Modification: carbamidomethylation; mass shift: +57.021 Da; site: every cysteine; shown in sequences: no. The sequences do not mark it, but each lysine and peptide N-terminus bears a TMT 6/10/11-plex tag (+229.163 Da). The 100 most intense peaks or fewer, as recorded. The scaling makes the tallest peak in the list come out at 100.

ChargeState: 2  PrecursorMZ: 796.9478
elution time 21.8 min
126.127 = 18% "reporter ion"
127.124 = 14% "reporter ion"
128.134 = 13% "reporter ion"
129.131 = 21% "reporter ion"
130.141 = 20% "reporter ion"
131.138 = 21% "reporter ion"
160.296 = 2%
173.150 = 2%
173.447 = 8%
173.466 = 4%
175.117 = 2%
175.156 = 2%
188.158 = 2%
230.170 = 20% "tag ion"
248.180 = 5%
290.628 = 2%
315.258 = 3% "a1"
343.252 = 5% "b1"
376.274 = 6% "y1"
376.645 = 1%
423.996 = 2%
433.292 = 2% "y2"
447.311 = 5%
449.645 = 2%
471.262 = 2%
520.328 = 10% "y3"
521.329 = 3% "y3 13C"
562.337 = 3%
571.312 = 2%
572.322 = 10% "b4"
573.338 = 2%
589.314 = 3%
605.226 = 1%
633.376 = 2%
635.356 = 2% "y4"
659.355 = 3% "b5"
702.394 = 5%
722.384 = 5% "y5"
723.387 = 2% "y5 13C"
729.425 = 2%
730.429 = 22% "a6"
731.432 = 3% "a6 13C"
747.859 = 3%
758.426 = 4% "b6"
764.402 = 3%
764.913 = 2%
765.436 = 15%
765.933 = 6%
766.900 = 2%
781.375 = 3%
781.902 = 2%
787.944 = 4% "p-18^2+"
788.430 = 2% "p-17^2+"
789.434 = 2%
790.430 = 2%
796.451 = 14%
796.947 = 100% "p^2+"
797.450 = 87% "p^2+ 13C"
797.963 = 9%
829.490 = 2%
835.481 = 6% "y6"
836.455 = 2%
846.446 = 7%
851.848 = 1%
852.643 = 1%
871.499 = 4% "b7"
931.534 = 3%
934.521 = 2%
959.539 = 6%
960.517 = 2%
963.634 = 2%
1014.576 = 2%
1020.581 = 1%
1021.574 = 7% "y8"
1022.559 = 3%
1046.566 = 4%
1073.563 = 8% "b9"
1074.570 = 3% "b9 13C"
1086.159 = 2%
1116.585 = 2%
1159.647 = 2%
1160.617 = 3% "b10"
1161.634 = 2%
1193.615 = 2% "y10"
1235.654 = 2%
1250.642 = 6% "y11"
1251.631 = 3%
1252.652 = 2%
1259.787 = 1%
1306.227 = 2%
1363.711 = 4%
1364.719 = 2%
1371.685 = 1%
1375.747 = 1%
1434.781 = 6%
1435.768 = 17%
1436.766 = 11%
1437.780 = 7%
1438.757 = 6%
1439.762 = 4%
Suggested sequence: IGGDSVISDSGK - 99%
Mods: only the fixed ones
Explained intensity: 66%
Measured neutral mass: 1591.881 Da
Order not shown by the fragments: G3-D4

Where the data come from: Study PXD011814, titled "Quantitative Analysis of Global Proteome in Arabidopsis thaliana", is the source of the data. The origin of the sample is Arabidopsis thaliana. The digest was prepared with trypsin. Acquisition details: instrument Q Exactive, fragmentation HCD.